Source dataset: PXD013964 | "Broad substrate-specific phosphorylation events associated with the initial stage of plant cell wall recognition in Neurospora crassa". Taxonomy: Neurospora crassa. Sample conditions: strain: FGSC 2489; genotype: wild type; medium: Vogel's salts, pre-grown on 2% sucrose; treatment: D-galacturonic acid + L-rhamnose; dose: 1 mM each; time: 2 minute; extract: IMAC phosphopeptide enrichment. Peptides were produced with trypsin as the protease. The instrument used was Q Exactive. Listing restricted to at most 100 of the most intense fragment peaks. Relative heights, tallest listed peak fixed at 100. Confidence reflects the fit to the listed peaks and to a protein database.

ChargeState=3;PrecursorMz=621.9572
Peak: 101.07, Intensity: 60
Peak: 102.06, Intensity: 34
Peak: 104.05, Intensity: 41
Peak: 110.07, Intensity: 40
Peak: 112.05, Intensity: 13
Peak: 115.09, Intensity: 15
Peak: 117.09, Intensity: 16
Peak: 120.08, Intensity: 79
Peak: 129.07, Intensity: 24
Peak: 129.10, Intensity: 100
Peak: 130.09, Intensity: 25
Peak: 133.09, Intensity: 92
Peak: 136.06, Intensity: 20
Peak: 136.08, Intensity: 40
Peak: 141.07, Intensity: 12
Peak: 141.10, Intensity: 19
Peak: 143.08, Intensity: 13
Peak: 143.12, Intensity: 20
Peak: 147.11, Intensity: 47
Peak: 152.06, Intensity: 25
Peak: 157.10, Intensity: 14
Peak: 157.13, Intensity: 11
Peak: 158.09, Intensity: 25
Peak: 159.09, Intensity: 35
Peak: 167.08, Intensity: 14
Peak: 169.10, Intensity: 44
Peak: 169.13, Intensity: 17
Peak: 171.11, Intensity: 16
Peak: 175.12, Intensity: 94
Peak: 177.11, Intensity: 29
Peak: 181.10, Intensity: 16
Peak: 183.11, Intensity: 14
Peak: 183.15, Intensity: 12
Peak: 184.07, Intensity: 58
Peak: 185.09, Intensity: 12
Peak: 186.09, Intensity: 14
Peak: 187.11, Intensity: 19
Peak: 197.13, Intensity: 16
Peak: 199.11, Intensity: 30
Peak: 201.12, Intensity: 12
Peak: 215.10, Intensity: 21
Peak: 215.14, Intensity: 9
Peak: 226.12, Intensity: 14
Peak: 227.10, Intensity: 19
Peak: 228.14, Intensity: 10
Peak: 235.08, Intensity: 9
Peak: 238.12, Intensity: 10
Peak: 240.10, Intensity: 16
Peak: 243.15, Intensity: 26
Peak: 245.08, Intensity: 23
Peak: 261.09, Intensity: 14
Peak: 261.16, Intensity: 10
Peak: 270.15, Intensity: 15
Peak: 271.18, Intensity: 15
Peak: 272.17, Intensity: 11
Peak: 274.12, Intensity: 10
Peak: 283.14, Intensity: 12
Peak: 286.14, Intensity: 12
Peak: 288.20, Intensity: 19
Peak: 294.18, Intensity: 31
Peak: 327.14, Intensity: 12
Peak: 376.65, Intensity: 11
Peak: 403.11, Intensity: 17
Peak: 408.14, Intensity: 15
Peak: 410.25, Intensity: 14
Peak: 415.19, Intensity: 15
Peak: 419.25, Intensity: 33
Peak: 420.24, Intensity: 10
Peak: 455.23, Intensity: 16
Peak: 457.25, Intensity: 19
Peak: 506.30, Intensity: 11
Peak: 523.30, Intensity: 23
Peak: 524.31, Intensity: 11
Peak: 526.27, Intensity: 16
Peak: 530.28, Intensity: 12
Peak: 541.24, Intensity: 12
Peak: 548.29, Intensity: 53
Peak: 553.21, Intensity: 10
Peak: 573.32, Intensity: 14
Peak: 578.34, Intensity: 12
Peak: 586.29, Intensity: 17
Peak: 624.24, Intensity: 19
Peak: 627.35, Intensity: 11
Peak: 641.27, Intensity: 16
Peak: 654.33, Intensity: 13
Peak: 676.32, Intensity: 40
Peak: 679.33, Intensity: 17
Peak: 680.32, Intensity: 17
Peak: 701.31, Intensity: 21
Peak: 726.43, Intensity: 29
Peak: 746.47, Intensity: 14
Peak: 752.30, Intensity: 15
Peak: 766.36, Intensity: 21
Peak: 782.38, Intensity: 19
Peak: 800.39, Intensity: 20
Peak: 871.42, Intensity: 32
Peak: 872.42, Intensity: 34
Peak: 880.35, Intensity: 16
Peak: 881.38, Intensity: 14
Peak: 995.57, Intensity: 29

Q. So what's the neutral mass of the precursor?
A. Subtract 1.00728 from the m/z and multiply the result by 3: 1862.850 Da.

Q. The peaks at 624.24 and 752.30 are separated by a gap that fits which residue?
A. The residue matching the gap of 128.06 is glutamine (Q), residue mass 128.06.

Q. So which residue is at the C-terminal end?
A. Lysine [K].

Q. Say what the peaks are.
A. y(1)+ +K 147.11; y(2)+ +F 294.18; y(3)+ +Y 457.25; y(4)+ +E 586.29; y(5)+ +D 701.31; y(6)+ +V 800.39; y(7)+ +A 871.42; y(13)+++ 541.24; b(2)+ +KN 243.15; b(4)+ +T(+79.97)E 553.21; b(5)+ +A 624.24; b(6)+ +Q 752.30; b(6)++ 376.65; b(7)+ +Q 880.35; y(1)-H2O+ 129.10; y(1)-NH3+ 130.09; b(2)-NH3+ 226.12; b(4)-H3PO4+ 455.23; b(5)-H3PO4+ 526.27; b(6)-H3PO4+ 654.33; b(7)-H3PO4+ 782.38; int(AVD) 286.14; int(DEY) 408.14; int(AVDE) 415.19; imm(Q) 101.07; imm(E) 102.06; imm(F) 120.08; imm(Y) 136.08; y(7)+ isotope 872.42

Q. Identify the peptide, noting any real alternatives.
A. KNT(+79.97)EAQQIAVDEYFK
Confidence in the match: 99%